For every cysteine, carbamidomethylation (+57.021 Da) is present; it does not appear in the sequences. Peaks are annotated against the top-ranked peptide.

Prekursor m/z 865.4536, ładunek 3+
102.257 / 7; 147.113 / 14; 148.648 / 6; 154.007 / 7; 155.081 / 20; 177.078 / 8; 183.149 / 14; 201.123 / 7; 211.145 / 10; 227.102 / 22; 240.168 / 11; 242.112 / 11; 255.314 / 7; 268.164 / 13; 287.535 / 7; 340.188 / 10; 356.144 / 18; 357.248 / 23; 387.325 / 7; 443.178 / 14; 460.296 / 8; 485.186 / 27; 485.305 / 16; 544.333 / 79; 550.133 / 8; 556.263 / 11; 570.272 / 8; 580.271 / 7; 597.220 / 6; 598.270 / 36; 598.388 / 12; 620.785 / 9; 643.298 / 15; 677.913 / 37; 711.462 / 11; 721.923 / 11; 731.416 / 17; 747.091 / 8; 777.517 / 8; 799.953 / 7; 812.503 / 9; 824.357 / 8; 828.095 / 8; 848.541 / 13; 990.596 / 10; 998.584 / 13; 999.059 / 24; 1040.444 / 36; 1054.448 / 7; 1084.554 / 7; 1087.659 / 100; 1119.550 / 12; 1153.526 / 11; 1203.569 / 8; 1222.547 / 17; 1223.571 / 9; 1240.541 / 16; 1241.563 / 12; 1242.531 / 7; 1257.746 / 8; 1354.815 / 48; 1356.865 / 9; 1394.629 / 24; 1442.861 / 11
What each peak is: 147.113 [y1]; 357.248 [y3]; 485.305 [y5]; 598.388 [y6]; 848.541 [y8]; 460.296 [y9(2+)]; 990.596 [y10]; 1087.659 [y11]; 544.333 [y11(2+)]; 1257.746 [y13]; 1354.815 [y14]; 677.913 [y14(2+)]; 999.059 [y20(2+)]; 211.145 [b2]; 340.188 [b3]; 598.270 [b5]; 824.357 [b7]; 1040.444 [b9]; 1153.526 [b10]; 1240.541 [b11]; 1394.629 [b13]; 1119.550 [b22(2+)]; 580.271 [b5-H2O]; 1222.547 [b11-H2O]; 183.149 [a2]; 570.272 [a5]; 155.081 [int(PG)]; 201.123 [int(LS)]; 227.102 [int(PE)]; 242.112 [int(SPG)]; 268.164 [int(PGL)]; 356.144 [int(PEE)]; 443.178 [int(PETD)]; 485.186 [int(PEEE)]; 556.263 [int(PETDL)]
Top candidate: LPEEEPETDLSPGLPAAHLIGAPLK
How sure: highly likely
PTMs: none
Formula: C117H188N28O38
Calculated mass: 2593.3639 Da
Error: -9.6 ppm
Matched intensity: 74%
Backbone bonds with an ion: 17 of 24
Protein match: Lymphotoxin-beta (LTB, Q06643)
Neutral mass: 2593.339 Da

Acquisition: Source organism: Homo sapiens. The protease used was trypsin. Note that fragmentation was by HCD.